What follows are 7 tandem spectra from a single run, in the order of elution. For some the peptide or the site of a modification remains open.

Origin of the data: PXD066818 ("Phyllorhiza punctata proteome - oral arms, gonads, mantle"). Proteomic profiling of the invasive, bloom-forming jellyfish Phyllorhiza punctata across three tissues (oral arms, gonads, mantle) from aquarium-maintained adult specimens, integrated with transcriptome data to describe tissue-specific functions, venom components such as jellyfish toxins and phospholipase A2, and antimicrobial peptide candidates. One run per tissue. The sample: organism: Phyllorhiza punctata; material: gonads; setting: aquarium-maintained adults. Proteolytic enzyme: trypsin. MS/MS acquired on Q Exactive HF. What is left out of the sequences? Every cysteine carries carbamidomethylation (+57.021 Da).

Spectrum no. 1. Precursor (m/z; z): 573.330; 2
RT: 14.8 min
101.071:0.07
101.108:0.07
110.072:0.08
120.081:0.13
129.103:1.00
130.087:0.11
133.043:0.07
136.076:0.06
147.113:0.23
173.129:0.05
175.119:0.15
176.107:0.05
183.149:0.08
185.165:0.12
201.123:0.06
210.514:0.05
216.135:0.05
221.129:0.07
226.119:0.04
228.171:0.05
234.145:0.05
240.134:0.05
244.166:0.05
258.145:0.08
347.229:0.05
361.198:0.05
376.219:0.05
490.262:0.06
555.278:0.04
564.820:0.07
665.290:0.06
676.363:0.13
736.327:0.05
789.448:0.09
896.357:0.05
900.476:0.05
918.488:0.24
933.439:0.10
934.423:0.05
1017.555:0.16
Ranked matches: unknown
Observed mass: 1144.645 Da

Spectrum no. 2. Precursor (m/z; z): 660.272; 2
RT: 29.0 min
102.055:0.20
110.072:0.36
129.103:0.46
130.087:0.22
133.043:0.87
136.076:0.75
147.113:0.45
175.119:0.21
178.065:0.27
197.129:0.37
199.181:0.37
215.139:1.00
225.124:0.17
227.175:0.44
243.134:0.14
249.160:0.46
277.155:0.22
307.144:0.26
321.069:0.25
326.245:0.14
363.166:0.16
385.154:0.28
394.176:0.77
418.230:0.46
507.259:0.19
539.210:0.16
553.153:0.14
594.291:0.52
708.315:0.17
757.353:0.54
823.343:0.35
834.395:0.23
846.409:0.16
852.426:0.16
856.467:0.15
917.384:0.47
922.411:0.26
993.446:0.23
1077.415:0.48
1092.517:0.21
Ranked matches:
#1 EICCYSISCK [99%]
Cleavages seen: 8 of 9
Observed mass: 1318.529 Da
Fragment annotation:
102.055:0.20 (a1)
110.072:0.36 (?)
129.103:0.46 (y1-18)
130.087:0.22 (y1-17)
133.043:0.87 (C(cam) immonium)
136.076:0.75 (Y immonium)
147.113:0.45 (y1)
175.119:0.21 (?)
178.065:0.27 (?)
197.129:0.37 (?)
199.181:0.37 (?)
215.139:1.00 (a2)
225.124:0.17 (b2-18)
227.175:0.44 (?)
243.134:0.14 (b2)
249.160:0.46 (?)
277.155:0.22 (?)
307.144:0.26 (y2)
321.069:0.25 (internal-CC)
326.245:0.14 (?)
363.166:0.16 (?)
385.154:0.28 (b3-18)
394.176:0.77 (y3)
418.230:0.46 (?)
507.259:0.19 (y4)
539.210:0.16 (y8^2)
553.153:0.14 (?)
594.291:0.52 (y5)
708.315:0.17 (?)
757.353:0.54 (y6)
823.343:0.35 (?)
834.395:0.23 (?)
846.409:0.16 (?)
852.426:0.16 (?)
856.467:0.15 (?)
917.384:0.47 (y7)
922.411:0.26 (?)
993.446:0.23 (?)
1077.415:0.48 (y8)
1092.517:0.21 (?)

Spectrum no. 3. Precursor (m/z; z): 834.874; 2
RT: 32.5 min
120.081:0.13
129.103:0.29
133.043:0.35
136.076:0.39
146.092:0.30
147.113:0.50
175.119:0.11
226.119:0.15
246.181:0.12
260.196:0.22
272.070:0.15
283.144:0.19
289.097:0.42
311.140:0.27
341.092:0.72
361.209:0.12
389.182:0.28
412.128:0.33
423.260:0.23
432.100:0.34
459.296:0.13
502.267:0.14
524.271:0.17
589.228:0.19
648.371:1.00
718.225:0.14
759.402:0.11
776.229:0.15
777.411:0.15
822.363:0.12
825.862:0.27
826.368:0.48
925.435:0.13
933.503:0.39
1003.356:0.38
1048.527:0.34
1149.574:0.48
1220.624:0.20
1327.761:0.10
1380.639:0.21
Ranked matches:
#1 QCCATDGVEPQYIK [99%]
Cleavages seen: 10 of 13
Observed mass: 1667.733 Da
Fragment annotation:
120.081:0.13 (?)
129.103:0.29 (y1-18)
133.043:0.35 (C(cam) immonium)
136.076:0.39 (Y immonium)
146.092:0.30 (?)
147.113:0.50 (y1)
175.119:0.11 (?)
226.119:0.15 (internal-PQ)
246.181:0.12 (?)
260.196:0.22 (y2)
272.070:0.15 (b2-17)
283.144:0.19 (?)
289.097:0.42 (b2)
311.140:0.27 (?)
341.092:0.72 (?)
361.209:0.12 (?)
389.182:0.28 (internal-PQY)
412.128:0.33 (?)
423.260:0.23 (y3)
432.100:0.34 (b3-17)
459.296:0.13 (?)
502.267:0.14 (internal-PQYI)
524.271:0.17 (?)
589.228:0.19 (?)
648.371:1.00 (y5)
718.225:0.14 (b6-18)
759.402:0.11 (y6-18)
776.229:0.15 (b7-17)
777.411:0.15 (y6)
822.363:0.12 (?)
825.862:0.27 (prec-18^2)
826.368:0.48 (prec-18^2 iso1)
925.435:0.13 (?)
933.503:0.39 (y8)
1003.356:0.38 (b9-18)
1048.527:0.34 (y9)
1149.574:0.48 (y10)
1220.624:0.20 (y11)
1327.761:0.10 (?)
1380.639:0.21 (y12)

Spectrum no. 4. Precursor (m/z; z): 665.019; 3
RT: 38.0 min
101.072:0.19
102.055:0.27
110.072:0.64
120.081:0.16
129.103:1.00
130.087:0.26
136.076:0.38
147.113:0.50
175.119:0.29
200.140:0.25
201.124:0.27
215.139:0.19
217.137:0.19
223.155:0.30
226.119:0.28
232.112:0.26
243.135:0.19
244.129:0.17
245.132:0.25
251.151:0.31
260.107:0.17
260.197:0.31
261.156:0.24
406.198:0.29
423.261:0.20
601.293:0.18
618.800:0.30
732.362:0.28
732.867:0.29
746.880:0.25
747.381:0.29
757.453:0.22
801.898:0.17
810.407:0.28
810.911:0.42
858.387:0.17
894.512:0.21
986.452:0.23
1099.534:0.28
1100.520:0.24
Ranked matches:
#1 RSDLEEQQLHLNVGLNK [99%]
Cleavages seen: 9 of 16
Observed mass: 1992.035 Da
Fragment annotation:
101.072:0.19 (Q immonium)
102.055:0.27 (E immonium)
110.072:0.64 (H immonium)
120.081:0.16 (?)
129.103:1.00 (y1-18)
130.087:0.26 (y1-17)
136.076:0.38 (?)
147.113:0.50 (y1)
175.119:0.29 (?)
200.140:0.25 (?)
201.124:0.27 (?)
215.139:0.19 (?)
217.137:0.19 (?)
223.155:0.30 (?)
226.119:0.28 (?)
232.112:0.26 (?)
243.135:0.19 (?)
244.129:0.17 (y2-17)
245.132:0.25 (?)
251.151:0.31 (?)
260.107:0.17 (?)
260.197:0.31 (?)
261.156:0.24 (y2)
406.198:0.29 (?)
423.261:0.20 (?)
601.293:0.18 (b5)
618.800:0.30 (b10^2)
732.362:0.28 (b12^2)
732.867:0.29 (b12^2 iso1)
746.880:0.25 (?)
747.381:0.29 (?)
757.453:0.22 (y7)
801.898:0.17 (b14-17^2)
810.407:0.28 (b14^2)
810.911:0.42 (b14^2 iso1)
858.387:0.17 (b7)
894.512:0.21 (y8)
986.452:0.23 (b8)
1099.534:0.28 (b9)
1100.520:0.24 (?)

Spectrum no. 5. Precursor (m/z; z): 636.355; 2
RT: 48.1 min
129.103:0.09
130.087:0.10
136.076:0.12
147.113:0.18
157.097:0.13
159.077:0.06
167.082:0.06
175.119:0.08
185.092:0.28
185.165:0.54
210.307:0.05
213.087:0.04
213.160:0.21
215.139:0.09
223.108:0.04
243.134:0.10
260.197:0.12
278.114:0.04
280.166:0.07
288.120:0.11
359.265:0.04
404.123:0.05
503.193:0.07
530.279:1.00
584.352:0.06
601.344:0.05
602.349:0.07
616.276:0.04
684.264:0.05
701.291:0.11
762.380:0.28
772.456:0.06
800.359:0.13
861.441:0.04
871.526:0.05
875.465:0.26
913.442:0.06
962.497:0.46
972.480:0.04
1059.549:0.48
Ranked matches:
#1 VLPSICNEVLK [99%]
Cleavages seen: 8 of 10
Observed mass: 1270.695 Da
Fragment annotation:
129.103:0.09 (y1-18)
130.087:0.10 (y1-17)
136.076:0.12 (?)
147.113:0.18 (y1)
157.097:0.13 (internal-PS-28)
159.077:0.06 (?)
167.082:0.06 (internal-PS-18)
175.119:0.08 (?)
185.092:0.28 (internal-PS)
185.165:0.54 (a2)
210.307:0.05 (?)
213.087:0.04 (?)
213.160:0.21 (b2)
215.139:0.09 (?)
223.108:0.04 (?)
243.134:0.10 (?)
260.197:0.12 (y2)
278.114:0.04 (?)
280.166:0.07 (?)
288.120:0.11 (?)
359.265:0.04 (y3)
404.123:0.05 (internal-CNE)
503.193:0.07 (internal-CNEV)
530.279:1.00 (y9^2)
584.352:0.06 (?)
601.344:0.05 (?)
602.349:0.07 (y5)
616.276:0.04 (?)
684.264:0.05 (?)
701.291:0.11 (internal-PSICNE)
762.380:0.28 (y6)
772.456:0.06 (?)
800.359:0.13 (?)
861.441:0.04 (?)
871.526:0.05 (?)
875.465:0.26 (y7)
913.442:0.06 (b8)
962.497:0.46 (y8)
972.480:0.04 (?)
1059.549:0.48 (y9)

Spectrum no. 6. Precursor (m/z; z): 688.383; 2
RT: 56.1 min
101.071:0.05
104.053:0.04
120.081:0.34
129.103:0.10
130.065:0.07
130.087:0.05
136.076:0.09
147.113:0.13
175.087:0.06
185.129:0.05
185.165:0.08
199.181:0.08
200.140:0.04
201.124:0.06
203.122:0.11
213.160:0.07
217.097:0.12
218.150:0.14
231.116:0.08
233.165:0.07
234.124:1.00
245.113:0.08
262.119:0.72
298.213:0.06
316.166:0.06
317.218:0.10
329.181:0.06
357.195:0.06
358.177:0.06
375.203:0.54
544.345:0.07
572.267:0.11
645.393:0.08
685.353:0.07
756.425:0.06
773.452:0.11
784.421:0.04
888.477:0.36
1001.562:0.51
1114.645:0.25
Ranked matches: not identified
Observed mass: 1374.751 Da

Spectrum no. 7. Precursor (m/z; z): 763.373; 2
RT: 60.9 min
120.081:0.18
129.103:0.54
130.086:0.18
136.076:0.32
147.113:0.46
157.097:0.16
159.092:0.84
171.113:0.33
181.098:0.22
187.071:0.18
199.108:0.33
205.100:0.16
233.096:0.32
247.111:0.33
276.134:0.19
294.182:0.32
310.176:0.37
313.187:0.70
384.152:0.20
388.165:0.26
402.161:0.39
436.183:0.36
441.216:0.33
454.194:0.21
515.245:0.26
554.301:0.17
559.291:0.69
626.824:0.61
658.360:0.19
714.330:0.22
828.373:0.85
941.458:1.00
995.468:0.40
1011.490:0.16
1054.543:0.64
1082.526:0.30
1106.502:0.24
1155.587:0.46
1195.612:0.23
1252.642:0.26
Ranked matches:
#1 EGSPTLLNCLMYK [99%]
Cleavages seen: 11 of 12
Observed mass: 1524.731 Da
Fragment annotation:
120.081:0.18 (?)
129.103:0.54 (y1-18)
130.086:0.18 (y1-17)
136.076:0.32 (Y immonium)
147.113:0.46 (y1)
157.097:0.16 (?)
159.092:0.84 (?)
171.113:0.33 (internal-PT-28)
181.098:0.22 (internal-PT-18)
187.071:0.18 (b2)
199.108:0.33 (internal-PT)
205.100:0.16 (?)
233.096:0.32 (?)
247.111:0.33 (?)
276.134:0.19 (?)
294.182:0.32 (?)
310.176:0.37 (y2)
313.187:0.70 (?)
384.152:0.20 (?)
388.165:0.26 (internal-LNC)
402.161:0.39 (?)
436.183:0.36 (?)
441.216:0.33 (y3)
454.194:0.21 (b5-18)
515.245:0.26 (?)
554.301:0.17 (y4)
559.291:0.69 (?)
626.824:0.61 (y10^2)
658.360:0.19 (?)
714.330:0.22 (y5)
828.373:0.85 (y6)
941.458:1.00 (y7)
995.468:0.40 (?)
1011.490:0.16 (?)
1054.543:0.64 (y8)
1082.526:0.30 (?)
1106.502:0.24 (?)
1155.587:0.46 (y9)
1195.612:0.23 (?)
1252.642:0.26 (y10)